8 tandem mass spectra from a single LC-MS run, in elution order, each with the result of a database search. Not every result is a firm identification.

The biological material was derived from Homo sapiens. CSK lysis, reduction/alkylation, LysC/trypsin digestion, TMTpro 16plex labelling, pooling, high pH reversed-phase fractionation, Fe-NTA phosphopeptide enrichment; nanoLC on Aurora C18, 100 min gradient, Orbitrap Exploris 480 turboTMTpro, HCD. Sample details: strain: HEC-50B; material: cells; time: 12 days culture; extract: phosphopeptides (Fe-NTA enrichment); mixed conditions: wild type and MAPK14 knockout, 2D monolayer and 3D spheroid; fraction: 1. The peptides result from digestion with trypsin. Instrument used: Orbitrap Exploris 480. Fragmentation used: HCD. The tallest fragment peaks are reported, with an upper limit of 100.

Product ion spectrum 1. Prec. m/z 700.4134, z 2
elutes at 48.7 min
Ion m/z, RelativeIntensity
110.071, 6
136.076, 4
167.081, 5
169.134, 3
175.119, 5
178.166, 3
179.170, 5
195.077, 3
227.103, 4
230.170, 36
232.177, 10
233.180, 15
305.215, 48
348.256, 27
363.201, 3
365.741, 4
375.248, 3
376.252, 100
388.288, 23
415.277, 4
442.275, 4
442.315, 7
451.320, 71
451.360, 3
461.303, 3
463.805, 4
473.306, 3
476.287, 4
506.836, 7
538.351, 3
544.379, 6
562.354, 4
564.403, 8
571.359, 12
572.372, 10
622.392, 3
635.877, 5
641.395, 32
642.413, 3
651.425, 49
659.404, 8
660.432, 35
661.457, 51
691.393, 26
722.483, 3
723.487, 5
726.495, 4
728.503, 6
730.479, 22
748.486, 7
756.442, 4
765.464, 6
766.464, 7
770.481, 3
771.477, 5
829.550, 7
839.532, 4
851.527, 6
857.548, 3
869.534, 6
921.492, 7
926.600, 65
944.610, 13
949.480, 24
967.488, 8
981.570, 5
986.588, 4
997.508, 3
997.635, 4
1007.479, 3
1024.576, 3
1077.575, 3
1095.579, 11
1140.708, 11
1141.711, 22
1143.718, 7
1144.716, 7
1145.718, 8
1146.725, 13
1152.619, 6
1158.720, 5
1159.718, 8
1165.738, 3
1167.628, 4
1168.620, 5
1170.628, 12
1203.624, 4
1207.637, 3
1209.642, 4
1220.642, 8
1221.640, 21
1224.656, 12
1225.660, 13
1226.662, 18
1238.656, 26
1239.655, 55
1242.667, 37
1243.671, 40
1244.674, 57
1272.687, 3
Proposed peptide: [TMTpro]-APVS[Phospho]PLK[TMTpro]
Confidence in the match: 99%
Also possible: none
Molecular formula: C49[13C]14H109N10[15N]4O18P | Calculated mass: 1398.8133 Da | Mass error: -0.8 ppm
Peaks accounted for:
| m/z | ion |
|---|---|
| 305.215 | whole tag |
| 348.256 | a1 |
| 365.741 | y4-H3PO4^2 |
| 376.252 | b1 |
| 415.277 | y5-H3PO4^2 |
| 451.320 | y1 |
| 463.805 | y6-H3PO4^2 |
| 473.306 | b2 |
| 544.379 | a3 |
| 564.403 | y2 |
| 572.372 | b3 |
| 641.395 | b4-H3PO4 |
| 651.425 | precursor-H3PO4^2 |
| 661.457 | y3 |
| 730.479 | y4-H3PO4 |
| 829.550 | y5-H3PO4 |
| 851.527 | b6-H3PO4 |
| 926.600 | y6-H3PO4 |
| 1024.576 | y6 |

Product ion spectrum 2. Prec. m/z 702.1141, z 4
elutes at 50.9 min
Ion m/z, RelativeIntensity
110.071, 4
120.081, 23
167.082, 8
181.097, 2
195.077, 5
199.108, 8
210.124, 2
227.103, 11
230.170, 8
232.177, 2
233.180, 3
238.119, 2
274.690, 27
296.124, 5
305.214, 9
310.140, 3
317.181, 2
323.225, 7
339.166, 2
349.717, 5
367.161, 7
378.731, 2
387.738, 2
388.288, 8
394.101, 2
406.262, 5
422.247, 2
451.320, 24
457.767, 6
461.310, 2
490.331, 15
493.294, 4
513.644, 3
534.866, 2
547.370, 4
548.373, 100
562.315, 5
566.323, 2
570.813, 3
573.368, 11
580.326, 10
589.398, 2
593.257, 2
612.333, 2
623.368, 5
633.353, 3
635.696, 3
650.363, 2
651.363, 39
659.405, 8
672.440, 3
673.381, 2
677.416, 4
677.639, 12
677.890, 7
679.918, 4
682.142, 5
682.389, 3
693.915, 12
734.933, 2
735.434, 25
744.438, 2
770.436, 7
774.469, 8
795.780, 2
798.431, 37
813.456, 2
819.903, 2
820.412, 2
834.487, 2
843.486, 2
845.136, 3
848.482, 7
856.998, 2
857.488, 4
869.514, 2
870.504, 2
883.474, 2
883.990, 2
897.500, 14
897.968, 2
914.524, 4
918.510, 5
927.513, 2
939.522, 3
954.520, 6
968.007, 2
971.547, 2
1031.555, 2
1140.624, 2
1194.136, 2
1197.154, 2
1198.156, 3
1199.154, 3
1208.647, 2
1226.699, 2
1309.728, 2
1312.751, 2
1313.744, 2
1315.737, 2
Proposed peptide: [TMTpro]-TSSAFVGK[TMTpro]T[Phospho]PEAS[Phospho]PEPK[TMTpro]
Confidence in the match: 99%
Also possible: none
Molecular formula: C100[13C]21H198N22[15N]6O42P2 | Calculated mass: 2804.4220 Da | Mass error: +1.9 ppm
Peaks accounted for:
| m/z | ion |
|---|---|
| 120.081 | immonium F |
| 199.108 | int. PE-CO |
| 227.103 | int. PE |
| 274.690 | y2^2 |
| 305.214 | whole tag |
| 378.731 | y4-H2O^2 |
| 387.738 | y4^2 |
| 394.101 | int. S[Phospho]PE |
| 406.262 | b1 |
| 422.247 | y5-H3PO4^2 |
| 451.320 | y1 |
| 457.767 | y6-H3PO4^2 |
| 490.331 | int. GK[TMTpro] |
| 493.294 | b2 |
| 548.373 | y2 |
| 562.315 | b3-H2O |
| 570.813 | y8-H3PO4^2 |
| 580.326 | b3 |
| 589.398 | int. VGK[TMTpro] |
| 623.368 | a4 |
| 633.353 | b4-H2O |
| 651.363 | b4 |
| 659.405 | y3-H2O |
| 677.416 | y3 |
| 693.915 | b8^2 |
| 735.434 | b9-H3PO4^2 |
| 770.436 | a5 |
| 774.469 | y4 |
| 798.431 | b5 |
| 843.486 | y5-H3PO4 |
| 848.482 | b11-H3PO4^2 |
| 897.500 | b6 |
| 914.524 | y6-H3PO4 |
| 954.520 | b7 |
| 1140.624 | y8-H3PO4 |

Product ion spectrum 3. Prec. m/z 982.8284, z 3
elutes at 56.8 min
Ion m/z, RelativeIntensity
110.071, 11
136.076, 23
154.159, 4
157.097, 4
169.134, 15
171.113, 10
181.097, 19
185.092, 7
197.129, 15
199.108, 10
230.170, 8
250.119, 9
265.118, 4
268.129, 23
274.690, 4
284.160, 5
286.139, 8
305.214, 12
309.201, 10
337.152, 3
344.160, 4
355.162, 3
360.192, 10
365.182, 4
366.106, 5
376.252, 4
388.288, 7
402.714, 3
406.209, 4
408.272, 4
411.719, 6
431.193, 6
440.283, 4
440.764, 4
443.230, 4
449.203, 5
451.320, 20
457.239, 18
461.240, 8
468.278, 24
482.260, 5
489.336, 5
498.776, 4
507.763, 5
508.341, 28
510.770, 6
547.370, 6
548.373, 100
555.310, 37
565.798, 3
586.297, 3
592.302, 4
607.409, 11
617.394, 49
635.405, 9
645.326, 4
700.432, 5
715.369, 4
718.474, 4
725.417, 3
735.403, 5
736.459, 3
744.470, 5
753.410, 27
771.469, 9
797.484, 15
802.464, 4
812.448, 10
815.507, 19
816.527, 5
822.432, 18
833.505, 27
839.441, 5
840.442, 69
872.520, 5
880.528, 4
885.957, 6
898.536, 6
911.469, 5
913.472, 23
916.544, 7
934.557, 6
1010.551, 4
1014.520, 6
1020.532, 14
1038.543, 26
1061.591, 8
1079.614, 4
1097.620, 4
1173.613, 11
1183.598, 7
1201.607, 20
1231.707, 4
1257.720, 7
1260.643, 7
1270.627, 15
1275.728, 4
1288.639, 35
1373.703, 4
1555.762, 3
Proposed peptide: [TMTpro]-YSPTSPTYSPTSPVYTPTS[Phospho]PK[TMTpro]
Confidence in the match: 98%
Also possible: none
Molecular formula: C119[13C]14H203N24[15N]4O44P | Calculated mass: 2945.4597 Da | Mass error: +1.3 ppm
Peaks accounted for:
| m/z | ion |
|---|---|
| 136.076 | immonium Y |
| 157.097 | int. SP-CO |
| 169.134 | int. PV-CO |
| 171.113 | int. PT-CO |
| 181.097 | int. PT-H2O |
| 185.092 | int. SP |
| 197.129 | int. PV |
| 199.108 | int. PT |
| 265.118 | int. TY |
| 268.129 | int. SPT-H2O |
| 274.690 | y2^2 |
| 284.160 | int. SPV |
| 286.139 | int. SPT |
| 305.214 | whole tag |
| 309.201 | y3-H3PO4^2 |
| 360.192 | int. PVY |
| 366.106 | int. PTS[Phospho] |
| 440.283 | a1 |
| 449.203 | int. SPTY |
| 451.320 | y1 |
| 457.239 | y5^2 |
| 461.240 | int. PVYT |
| 468.278 | b1 |
| 482.260 | int. PTSPV |
| 507.763 | y6^2 |
| 548.373 | y2 |
| 555.310 | b2 |
| 617.394 | y3-H3PO4 |
| 645.326 | int. PTSPVY |
| 715.369 | y3 |
| 725.417 | a4 |
| 735.403 | b4-H2O |
| 753.410 | b4 |
| 812.448 | a5 |
| 822.432 | b5-H2O |
| 840.442 | b5 |
| 913.472 | y5 |
| 916.544 | y6-H3PO4 |
| 1010.551 | a7 |
| 1014.520 | y6 |
| 1020.532 | b7-H2O |
| 1038.543 | b7 |
| 1079.614 | y7-H3PO4 |
| 1173.613 | a8 |
| 1183.598 | b8-H2O |
| 1201.607 | b8 |
| 1260.643 | a9 |
| 1270.627 | b9-H2O |
| 1275.728 | y9-H3PO4 |
| 1288.639 | b9 |
| 1373.703 | y9 |
| 1555.762 | b12-H2O |

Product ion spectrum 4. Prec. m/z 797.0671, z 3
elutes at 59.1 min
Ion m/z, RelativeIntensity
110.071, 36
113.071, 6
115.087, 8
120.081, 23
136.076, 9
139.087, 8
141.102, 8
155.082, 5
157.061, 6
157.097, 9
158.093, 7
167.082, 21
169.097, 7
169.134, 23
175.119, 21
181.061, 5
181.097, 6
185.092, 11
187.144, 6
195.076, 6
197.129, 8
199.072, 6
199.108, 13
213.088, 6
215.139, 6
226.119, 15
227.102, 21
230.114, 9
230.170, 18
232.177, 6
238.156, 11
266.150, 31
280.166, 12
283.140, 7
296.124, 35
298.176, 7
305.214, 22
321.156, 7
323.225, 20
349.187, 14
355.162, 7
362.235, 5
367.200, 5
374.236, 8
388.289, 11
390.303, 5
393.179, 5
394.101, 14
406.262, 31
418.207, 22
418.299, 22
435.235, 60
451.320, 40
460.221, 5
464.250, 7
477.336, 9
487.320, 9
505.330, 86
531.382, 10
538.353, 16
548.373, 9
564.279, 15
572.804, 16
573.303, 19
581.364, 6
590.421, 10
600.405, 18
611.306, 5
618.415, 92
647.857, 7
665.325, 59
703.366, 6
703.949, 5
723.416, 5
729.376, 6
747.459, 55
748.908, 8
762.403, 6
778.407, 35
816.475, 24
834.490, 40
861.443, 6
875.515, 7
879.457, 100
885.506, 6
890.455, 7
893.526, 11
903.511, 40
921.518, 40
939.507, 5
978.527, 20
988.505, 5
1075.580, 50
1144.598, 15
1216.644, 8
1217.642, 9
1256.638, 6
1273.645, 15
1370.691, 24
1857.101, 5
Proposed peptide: [TMTpro]-TVIESSPES[Phospho]PVTITEPYR
Confidence in the match: 99%
Also possible: none
Molecular formula: C96[13C]7H167N22[15N]2O38P | Calculated mass: 2388.1786 Da | Mass error: +0.4 ppm
Peaks accounted for:
| m/z | ion |
|---|---|
| 136.076 | immonium Y |
| 157.097 | int. SP-CO |
| 158.093 | y1-NH3 |
| 167.082 | int. SP-H2O |
| 169.134 | int. PV-CO |
| 175.119 | y1 |
| 185.092 | int. SP |
| 187.144 | int. TI-CO |
| 197.129 | int. PV |
| 199.108 | int. PE-CO |
| 215.139 | int. TI |
| 227.102 | int. PE |
| 280.166 | int. PVT-H2O |
| 298.176 | int. PVT |
| 305.214 | whole tag |
| 321.156 | y2-NH3 |
| 394.101 | int. PES[Phospho] |
| 406.262 | b1 |
| 418.207 | y3-NH3 |
| 435.235 | y3 |
| 477.336 | a2 |
| 487.320 | b2-H2O |
| 505.330 | b2 |
| 564.279 | y4 |
| 572.804 | y10-H3PO4^2 |
| 573.303 | y10-H3PO4^2 isotope |
| 590.421 | a3 |
| 600.405 | b3-H2O |
| 618.415 | b3 |
| 665.325 | y5 |
| 747.459 | b4 |
| 778.407 | y6 |
| 816.475 | b5-H2O |
| 834.490 | b5 |
| 861.443 | y7-H2O |
| 879.457 | y7 |
| 893.526 | a6 |
| 903.511 | b6-H2O |
| 921.518 | b6 |
| 978.527 | y8 |
| 1075.580 | y9 |
| 1144.598 | y10-H3PO4 |
| 1216.644 | b9-H3PO4 |
| 1217.642 | b9-H3PO4 isotope |
| 1273.645 | y11-H3PO4 |
| 1370.691 | y12-H3PO4 |

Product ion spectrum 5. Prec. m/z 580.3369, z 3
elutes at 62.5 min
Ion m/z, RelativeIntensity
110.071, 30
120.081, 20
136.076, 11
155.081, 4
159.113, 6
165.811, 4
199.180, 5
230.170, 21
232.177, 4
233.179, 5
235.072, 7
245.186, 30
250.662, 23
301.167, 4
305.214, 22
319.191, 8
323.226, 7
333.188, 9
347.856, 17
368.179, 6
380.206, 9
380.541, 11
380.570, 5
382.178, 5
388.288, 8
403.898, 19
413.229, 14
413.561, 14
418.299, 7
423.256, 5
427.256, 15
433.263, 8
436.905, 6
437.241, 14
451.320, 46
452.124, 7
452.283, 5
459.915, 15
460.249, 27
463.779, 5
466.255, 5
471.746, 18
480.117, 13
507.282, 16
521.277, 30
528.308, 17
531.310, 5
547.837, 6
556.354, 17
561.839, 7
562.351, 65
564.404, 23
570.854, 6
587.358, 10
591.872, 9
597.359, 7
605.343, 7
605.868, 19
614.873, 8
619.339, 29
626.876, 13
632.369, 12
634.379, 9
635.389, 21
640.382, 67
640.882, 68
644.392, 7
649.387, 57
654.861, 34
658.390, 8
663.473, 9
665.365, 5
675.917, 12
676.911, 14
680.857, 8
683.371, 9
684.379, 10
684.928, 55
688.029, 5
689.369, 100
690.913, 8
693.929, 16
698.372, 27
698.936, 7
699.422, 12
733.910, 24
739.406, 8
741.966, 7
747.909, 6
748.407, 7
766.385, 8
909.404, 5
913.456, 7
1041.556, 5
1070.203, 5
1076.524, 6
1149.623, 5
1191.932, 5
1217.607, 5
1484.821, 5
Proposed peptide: [TMTpro]-GRS[Phospho]TRVPVASVLI
Confidence in the match: 80%
Also possible: [TMTpro]-GRST[Phospho]RVPVASVLI (20%)
These differ only in where the modification sits.
Peaks accounted for, assuming the first:
| m/z | ion |
|---|---|
| 245.186 | y2 |
| 305.214 | whole tag |
| 471.746 | b5^2 |
| 521.277 | b6^2 |
| 562.351 | y11-H3PO4^2 |
| 587.358 | b3-H3PO4 |
| 605.868 | b9-H3PO4^2 |
| 619.339 | b8^2 |
| 649.387 | b10-H3PO4^2 |
| 654.861 | b9^2 |
| 689.369 | b10-H2O^2 |
| 698.372 | b10^2 |
| 739.406 | b11-NH3^2 |
| 747.909 | b11^2 |
| 748.407 | b11^2 isotope |
| 1041.556 | b6 |

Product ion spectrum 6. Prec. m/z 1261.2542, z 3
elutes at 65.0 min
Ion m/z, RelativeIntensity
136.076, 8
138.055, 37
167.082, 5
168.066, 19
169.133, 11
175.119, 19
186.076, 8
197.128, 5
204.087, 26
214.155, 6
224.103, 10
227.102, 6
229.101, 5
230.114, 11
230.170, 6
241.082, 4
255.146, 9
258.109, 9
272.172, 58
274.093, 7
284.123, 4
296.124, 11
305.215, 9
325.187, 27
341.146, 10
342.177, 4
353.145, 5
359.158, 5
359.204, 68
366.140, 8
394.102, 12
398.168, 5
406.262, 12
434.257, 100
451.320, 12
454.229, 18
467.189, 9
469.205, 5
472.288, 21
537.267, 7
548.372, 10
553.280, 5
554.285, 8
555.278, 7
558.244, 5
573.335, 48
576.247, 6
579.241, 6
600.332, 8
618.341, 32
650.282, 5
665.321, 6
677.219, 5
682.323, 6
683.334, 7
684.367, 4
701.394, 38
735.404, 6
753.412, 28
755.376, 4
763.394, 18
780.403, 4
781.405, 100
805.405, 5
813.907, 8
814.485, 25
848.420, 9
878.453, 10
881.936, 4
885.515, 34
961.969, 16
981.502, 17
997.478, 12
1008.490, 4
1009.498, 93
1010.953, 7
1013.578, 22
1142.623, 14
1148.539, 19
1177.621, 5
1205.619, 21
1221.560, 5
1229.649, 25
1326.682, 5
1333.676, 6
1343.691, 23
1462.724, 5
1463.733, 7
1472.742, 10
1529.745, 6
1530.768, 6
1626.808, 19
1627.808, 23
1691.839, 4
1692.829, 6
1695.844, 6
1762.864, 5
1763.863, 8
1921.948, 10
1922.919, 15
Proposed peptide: [TMTpro]-EPSYPMPVQETQAPES[Phospho]PGENSEQALQTLSPR
Confidence in the match: 99%
Also possible: none
Molecular formula: C152[13C]7H251N40[15N]2O60PS | Calculated mass: 3780.7515 Da | Mass error: -2.8 ppm
Peaks accounted for:
| m/z | ion |
|---|---|
| 136.076 | immonium Y |
| 169.133 | int. PV-CO |
| 175.119 | y1 |
| 197.128 | int. PV |
| 227.102 | int. PE |
| 229.101 | int. PM |
| 230.114 | int. TQ |
| 255.146 | y2-NH3 |
| 258.109 | int. QE |
| 272.172 | y2 |
| 284.123 | int. PGE |
| 305.215 | whole tag |
| 325.187 | int. PVQ |
| 341.146 | int. QET-H2O |
| 342.177 | y3-NH3 |
| 359.158 | int. QET |
| 359.204 | y3 |
| 394.102 | int. PES[Phospho] |
| 398.168 | int. PGEN |
| 406.262 | a1 |
| 434.257 | b1 |
| 454.229 | int. PVQE |
| 472.288 | y4 |
| 553.280 | int. PMPVQ |
| 555.278 | int. PVQET |
| 573.335 | y5 |
| 576.247 | int. PSYPM |
| 600.332 | b3-H2O |
| 618.341 | b3 |
| 677.219 | int. PES[Phospho]PGE |
| 682.323 | int. PMPVQE |
| 683.334 | int. PVQETQ |
| 684.367 | y6-NH3 |
| 701.394 | y6 |
| 753.412 | a4 |
| 763.394 | b4-H2O |
| 781.405 | b4 |
| 813.907 | y15^2 |
| 814.485 | y7 |
| 848.420 | y16-H3PO4^2 |
| 878.453 | b5 |
| 885.515 | y8 |
| 981.502 | a6 |
| 1009.498 | b6 |
| 1013.578 | y9 |
| 1142.623 | y10 |
| 1177.621 | a8 |
| 1205.619 | b8 |
| 1229.649 | y11 |
| 1333.676 | b9 |
| 1343.691 | y12 |
| 1462.724 | b10 |
| 1463.733 | b10 isotope |
| 1472.742 | y13 |
| 1529.745 | y14 |
| 1626.808 | y15 |
| 1627.808 | y15 isotope |
| 1691.839 | b12 |
| 1692.829 | b12 isotope |
| 1695.844 | y16-H3PO4 |
| 1762.864 | b13 |
| 1763.863 | b13 isotope |

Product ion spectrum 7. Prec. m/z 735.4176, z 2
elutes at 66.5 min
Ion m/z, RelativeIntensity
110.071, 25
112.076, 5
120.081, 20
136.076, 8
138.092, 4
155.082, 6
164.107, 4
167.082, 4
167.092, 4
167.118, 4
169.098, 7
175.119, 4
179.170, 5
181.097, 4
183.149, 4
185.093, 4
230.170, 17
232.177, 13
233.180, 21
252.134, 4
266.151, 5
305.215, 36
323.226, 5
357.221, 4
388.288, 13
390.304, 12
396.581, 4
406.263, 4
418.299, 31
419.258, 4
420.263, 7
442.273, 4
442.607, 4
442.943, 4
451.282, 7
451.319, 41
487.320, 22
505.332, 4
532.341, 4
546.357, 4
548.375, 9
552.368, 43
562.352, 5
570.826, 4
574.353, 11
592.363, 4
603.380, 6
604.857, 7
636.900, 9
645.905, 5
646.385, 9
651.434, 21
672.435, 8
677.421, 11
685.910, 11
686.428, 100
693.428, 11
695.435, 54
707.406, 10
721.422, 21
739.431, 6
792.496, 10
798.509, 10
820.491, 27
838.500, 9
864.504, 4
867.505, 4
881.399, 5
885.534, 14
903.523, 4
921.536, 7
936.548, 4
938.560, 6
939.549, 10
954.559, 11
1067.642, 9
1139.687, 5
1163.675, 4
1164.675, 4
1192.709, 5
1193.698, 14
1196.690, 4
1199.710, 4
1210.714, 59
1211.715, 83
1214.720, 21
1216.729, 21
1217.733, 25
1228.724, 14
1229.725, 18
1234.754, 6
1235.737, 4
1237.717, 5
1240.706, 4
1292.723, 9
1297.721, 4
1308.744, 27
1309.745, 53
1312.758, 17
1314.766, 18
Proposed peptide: [TMTpro]-LS[Phospho]SFVTK[TMTpro]
Confidence in the match: 80%
Also possible: [TMTpro]-LSS[Phospho]FVTK[TMTpro] (15%)
These differ only in where the modification sits.
Peaks accounted for, assuming the first:
| m/z | ion |
|---|---|
| 120.081 | immonium F |
| 305.215 | whole tag |
| 390.304 | a1 |
| 418.299 | b1 |
| 451.319 | y1 |
| 487.320 | b2-H3PO4 |
| 552.368 | y2 |
| 574.353 | b3-H3PO4 |
| 651.434 | y3 |
| 686.428 | precursor-H3PO4^2 |
| 721.422 | b4-H3PO4 |
| 798.509 | y4 |
| 820.491 | b5-H3PO4 |
| 885.534 | y5 |
| 921.536 | b6-H3PO4 |
| 954.559 | y6-H3PO4 |

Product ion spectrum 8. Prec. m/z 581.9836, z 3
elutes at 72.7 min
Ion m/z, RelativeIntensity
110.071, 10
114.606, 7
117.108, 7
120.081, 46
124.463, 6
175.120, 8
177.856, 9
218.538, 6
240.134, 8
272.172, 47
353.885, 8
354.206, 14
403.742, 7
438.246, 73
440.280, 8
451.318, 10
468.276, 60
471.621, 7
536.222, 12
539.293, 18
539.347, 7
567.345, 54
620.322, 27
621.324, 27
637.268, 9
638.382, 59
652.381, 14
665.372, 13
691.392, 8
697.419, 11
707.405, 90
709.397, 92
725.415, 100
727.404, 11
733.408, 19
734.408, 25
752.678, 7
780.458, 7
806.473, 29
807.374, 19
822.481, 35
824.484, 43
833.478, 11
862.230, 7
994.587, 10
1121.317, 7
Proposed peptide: [TMTpro]-YVASVLGLTPS[Phospho]PR
Confidence in the match: 99%
Also possible: none
Molecular formula: C70[13C]7H128N17[15N]2O24P | Calculated mass: 1742.9293 Da | Mass error: -0.2 ppm
Peaks accounted for:
| m/z | ion |
|---|---|
| 175.120 | y1 |
| 272.172 | y2 |
| 438.246 | y4-H3PO4 |
| 440.280 | a1 |
| 468.276 | b1 |
| 536.222 | y4 |
| 539.293 | y5-H3PO4 |
| 539.347 | a2 |
| 567.345 | b2 |
| 637.268 | y5 |
| 638.382 | b3 |
| 652.381 | y6-H3PO4 |
| 697.419 | a4 |
| 707.405 | b4-H2O |
| 709.397 | y7-H3PO4 |
| 725.415 | b4 |
| 806.473 | b5-H2O |
| 807.374 | y7 |
| 822.481 | y8-H3PO4 |
| 824.484 | b5 |
| 994.587 | b7 |